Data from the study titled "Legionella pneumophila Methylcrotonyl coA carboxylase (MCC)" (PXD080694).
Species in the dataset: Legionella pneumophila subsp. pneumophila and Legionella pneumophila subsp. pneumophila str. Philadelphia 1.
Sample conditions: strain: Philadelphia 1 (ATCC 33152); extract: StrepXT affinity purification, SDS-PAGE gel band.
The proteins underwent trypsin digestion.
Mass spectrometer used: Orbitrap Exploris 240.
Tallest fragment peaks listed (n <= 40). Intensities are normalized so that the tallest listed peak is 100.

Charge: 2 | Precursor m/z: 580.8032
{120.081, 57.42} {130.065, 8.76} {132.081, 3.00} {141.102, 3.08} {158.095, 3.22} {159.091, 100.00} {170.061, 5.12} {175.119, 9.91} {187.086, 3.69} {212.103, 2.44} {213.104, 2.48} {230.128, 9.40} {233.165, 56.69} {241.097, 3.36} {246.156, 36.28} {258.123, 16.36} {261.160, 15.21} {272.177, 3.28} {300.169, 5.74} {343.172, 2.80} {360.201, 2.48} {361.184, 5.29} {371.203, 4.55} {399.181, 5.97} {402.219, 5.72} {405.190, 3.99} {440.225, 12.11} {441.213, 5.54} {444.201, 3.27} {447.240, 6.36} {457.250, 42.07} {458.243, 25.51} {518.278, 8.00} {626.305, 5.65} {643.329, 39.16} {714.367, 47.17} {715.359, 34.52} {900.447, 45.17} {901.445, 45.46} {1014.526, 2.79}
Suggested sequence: FLWAWPNAR
Est. probability: 50%
Alternatives: FIWAWPNAR - 50%
Fragment annotation (top candidate): 175.119: y1, 246.156: y2, 360.201: y3, 457.250: y4, 643.329: y5, 714.367: y6, 900.447: y7, 261.160: b2, 447.240: b3, 518.278: b4, 158.095: y1-NH3, 343.172: y3-NH3, 440.225: y4-NH3, 626.305: y5-NH3, 233.165: a2, 212.103: internal PN, 230.128: internal WA-CO, 258.123: internal WA, 272.177: internal LW-CO, 300.169: internal LW, 444.201: internal WAW, 120.081: immonium F, 159.091: immonium W, 901.445: y7 isotope